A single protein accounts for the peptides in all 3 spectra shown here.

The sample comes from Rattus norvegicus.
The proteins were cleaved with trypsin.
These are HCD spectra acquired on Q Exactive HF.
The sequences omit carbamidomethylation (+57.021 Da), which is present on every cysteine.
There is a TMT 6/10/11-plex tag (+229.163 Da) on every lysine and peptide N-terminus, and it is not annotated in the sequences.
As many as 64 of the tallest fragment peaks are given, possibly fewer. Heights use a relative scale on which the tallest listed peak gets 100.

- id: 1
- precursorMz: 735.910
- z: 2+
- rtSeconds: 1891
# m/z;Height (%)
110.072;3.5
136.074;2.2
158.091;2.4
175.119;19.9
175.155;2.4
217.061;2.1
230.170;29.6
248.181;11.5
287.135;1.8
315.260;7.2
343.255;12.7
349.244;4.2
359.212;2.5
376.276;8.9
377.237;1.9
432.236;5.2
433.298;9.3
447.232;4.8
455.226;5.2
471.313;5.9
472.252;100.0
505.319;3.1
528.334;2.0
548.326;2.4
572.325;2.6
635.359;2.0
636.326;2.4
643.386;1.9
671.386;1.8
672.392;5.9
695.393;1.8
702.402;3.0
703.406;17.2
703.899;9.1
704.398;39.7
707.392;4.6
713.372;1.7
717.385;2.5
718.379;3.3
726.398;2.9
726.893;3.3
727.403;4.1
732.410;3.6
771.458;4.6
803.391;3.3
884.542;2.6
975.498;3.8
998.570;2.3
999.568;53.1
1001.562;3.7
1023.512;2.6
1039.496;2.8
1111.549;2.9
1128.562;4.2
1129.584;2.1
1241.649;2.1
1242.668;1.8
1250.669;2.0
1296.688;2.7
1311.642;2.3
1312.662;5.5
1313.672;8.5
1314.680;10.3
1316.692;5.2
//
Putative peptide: IQGGSVLDPAER, 99%
Peak annotations: 158.091 [y1-17] | 175.119 [y1] | 230.170 [whole tag] | 287.135 [y2-17] | 315.260 [a1] | 343.255 [b1] | 455.226 [y4-17] | 471.313 [b2] | 472.252 [y4] | 528.334 [b3] | 672.392 [b5] | 727.403 [prec-17^2] | 771.458 [b6] | 884.542 [b7] | 999.568 [b8] | 1111.549 [y11-17] | 1128.562 [y11]

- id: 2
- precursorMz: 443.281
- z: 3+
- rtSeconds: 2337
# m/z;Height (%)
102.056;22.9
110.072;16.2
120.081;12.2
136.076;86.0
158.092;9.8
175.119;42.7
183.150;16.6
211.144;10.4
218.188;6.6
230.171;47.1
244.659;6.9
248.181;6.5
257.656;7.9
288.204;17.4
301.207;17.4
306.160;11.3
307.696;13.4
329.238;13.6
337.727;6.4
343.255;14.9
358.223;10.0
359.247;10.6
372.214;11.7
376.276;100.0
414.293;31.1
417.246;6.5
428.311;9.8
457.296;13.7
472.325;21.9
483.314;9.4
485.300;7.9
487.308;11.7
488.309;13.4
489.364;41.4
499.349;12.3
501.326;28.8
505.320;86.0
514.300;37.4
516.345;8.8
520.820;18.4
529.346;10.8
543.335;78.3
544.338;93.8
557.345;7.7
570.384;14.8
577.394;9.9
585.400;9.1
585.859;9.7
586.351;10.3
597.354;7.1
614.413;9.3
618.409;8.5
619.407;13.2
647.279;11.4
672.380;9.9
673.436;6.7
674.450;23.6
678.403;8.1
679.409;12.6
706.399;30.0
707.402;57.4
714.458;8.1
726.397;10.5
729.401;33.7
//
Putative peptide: LRDEILALR, 95%
Peak annotations: 102.056 [imm. E] | 158.092 [y1-17] | 175.119 [y1] | 230.171 [whole tag] | 288.204 [y2] | 307.696 [b3^2] | 343.255 [b1] | 372.214 [b4^2] | 472.325 [y4] | 485.300 [b6^2] | 520.820 [b7^2] | 597.354 [b3-17] | 714.458 [y6] | 726.397 [b4-17]

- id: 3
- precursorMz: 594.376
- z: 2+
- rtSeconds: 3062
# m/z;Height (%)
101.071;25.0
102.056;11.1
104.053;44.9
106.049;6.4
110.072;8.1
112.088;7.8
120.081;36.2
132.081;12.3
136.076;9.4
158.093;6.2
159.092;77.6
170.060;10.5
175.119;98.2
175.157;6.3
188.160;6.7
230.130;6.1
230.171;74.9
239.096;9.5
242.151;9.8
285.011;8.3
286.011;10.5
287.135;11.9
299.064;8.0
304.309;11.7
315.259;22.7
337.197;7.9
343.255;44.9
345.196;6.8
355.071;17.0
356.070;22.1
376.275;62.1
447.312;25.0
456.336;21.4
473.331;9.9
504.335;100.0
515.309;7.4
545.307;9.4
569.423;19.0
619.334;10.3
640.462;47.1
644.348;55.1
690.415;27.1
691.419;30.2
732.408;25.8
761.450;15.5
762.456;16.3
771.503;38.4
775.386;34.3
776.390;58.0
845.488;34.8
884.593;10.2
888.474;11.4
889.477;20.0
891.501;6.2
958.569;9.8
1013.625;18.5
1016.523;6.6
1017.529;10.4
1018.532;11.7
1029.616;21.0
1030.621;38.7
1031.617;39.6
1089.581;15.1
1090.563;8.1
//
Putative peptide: LIIAMLER, 99%
Peak annotations: 102.056 [imm. E] | 104.053 [imm. M] | 112.088 [imm. R-17] | 158.093 [y1-17] | 175.119 [y1] | 230.171 [whole tag] | 287.135 [y2-17] | 315.259 [a1] | 343.255 [b1] | 456.336 [b2] | 569.423 [b3] | 640.462 [b4] | 732.408 [y6] | 771.503 [b5] | 845.488 [y7] | 884.593 [b6] | 1013.625 [b7]
Probable co-eluting peptide: DLGEMLQAWGAK (3+), giving 376.275 [y1] | 447.312 [y2] | 504.335 [y3] | 644.348 [b4] | 690.415 [y4] | 761.450 [y5] | 775.386 [b5] | 888.474 [b6]

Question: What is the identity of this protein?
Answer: Dystonin (Dst, A0A8I5ZQD4).